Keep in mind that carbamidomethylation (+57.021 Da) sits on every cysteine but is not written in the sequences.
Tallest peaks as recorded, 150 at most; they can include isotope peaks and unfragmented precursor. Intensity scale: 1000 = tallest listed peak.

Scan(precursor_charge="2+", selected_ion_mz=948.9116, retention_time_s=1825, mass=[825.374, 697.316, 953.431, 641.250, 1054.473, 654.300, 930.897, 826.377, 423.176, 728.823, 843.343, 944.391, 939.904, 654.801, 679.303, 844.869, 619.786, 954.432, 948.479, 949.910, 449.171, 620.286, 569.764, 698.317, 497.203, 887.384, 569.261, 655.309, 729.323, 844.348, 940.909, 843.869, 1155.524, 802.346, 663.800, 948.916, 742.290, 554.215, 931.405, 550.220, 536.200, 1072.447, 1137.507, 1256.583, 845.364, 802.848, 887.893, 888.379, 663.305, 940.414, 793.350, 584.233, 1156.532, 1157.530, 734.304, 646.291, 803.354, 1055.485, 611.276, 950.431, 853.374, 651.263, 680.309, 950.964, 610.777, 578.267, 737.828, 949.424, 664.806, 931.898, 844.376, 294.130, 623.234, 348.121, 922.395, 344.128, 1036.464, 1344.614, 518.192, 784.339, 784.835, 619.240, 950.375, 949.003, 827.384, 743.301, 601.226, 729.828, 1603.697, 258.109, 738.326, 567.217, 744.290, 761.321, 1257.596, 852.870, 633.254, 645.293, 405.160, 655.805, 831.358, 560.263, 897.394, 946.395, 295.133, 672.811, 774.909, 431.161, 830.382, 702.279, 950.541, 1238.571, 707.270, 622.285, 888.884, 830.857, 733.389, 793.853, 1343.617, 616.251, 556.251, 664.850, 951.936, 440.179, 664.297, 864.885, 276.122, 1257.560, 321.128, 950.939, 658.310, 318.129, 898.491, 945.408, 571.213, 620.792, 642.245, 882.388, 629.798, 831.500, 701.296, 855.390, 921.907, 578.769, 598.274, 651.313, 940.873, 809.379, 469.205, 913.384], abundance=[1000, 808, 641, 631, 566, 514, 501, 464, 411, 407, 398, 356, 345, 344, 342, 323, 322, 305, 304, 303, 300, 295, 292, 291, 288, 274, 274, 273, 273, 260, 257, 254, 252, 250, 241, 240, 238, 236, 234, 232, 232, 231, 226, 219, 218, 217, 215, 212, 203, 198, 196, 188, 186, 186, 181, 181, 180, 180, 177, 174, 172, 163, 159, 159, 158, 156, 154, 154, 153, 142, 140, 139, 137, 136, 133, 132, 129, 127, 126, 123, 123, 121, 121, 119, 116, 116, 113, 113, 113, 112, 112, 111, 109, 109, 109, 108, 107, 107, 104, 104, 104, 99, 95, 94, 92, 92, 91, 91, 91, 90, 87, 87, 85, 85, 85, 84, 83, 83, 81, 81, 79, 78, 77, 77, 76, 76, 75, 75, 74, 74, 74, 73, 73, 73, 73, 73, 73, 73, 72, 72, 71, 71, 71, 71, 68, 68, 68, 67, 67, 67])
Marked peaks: [(825.374, "b7"), (697.316, "b6"), (953.431, "b8"), (641.250, "y6"), (1054.473, "b9"), (826.377, "b7 isotope"), (423.176, "y4"), (728.823, "b13-H2O 2+"), (843.343, "y8"), (944.391, "y9"), (939.904, "precursor-H2O 2+"), (679.303, "b6-H2O"), (619.786, "b11-H2O 2+"), (954.432, "b8 isotope"), (449.171, "internal-TSME"), (620.286, "b11-H2O 2+ isotope"), (569.764, "b10-NH3 2+"), (698.317, "b6 isotope"), (497.203, "b4"), (887.384, "b16-H2O 2+"), (569.261, "b10-H2O 2+"), (729.323, "b13-H2O 2+ isotope"), (844.348, "y8 isotope"), (940.909, "precursor-H2O 2+ 2nd isotope"), (843.869, "b15-H2O 2+"), (1155.524, "b10"), (802.346, "b14 2+"), (663.800, "b12-NH3 2+"), (948.916, "precursor 2+"), (742.290, "y7"), (554.215, "y5"), (536.200, "y5-H2O"), (1072.447, "y10"), (1137.507, "b10-H2O"), (1256.583, "b11"), (802.848, "b14 2+ isotope"), (887.893, "b16-H2O 2+ isotope"), (663.305, "b12-H2O 2+"), (940.414, "precursor-H2O 2+ isotope"), (793.350, "b14-H2O 2+"), (584.233, "b5"), (1156.532, "b10 isotope"), (1157.530, "b10 2nd isotope"), (803.354, "b14 2+ 2nd isotope"), (1055.485, "b9 isotope"), (853.374, "b15 2+ isotope"), (680.309, "b6-H2O isotope"), (578.267, "b10 2+"), (737.828, "b13 2+"), (949.424, "precursor 2+ isotope"), (844.376, "b15-H2O 2+ isotope"), (294.130, "y3"), (623.234, "y6-H2O"), (348.121, "internal-SME"), (1036.464, "b9-H2O"), (1344.614, "b12 isotope"), (827.384, "b7 2nd isotope"), (729.828, "b13-H2O 2+ 2nd isotope"), (1603.697, "b14"), (738.326, "b13 2+ isotope"), (1257.596, "b11 isotope"), (852.870, "b15 2+"), (405.160, "y4-H2O"), (1238.571, "b11-H2O"), (793.853, "b14-H2O 2+ isotope"), (1343.617, "b12"), (664.297, "b12-NH3 2+ isotope"), (276.122, "y3-H2O"), (318.129, "internal-ETS"), (620.792, "b11-H2O 2+ 2nd isotope"), (578.769, "b10 2+ isotope"), (469.205, "a4")]
ID: HTEESIQQTTTSMETSS
Confidence: 0.99
Could also be: none
Modifications: none
Molecular formula: C74H121N21O35S
Calculated monoisotopic mass: 1895.8055 Da
Bonds covered: 12 of 16
Order not shown by the fragments: H1-E4

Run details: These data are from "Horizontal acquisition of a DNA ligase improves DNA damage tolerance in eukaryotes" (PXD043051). The analysed material came from Adineta vaga. Sample conditions: material: whole animal soluble protein extract. Digested with trypsin. Data were collected on timsTOF Pro.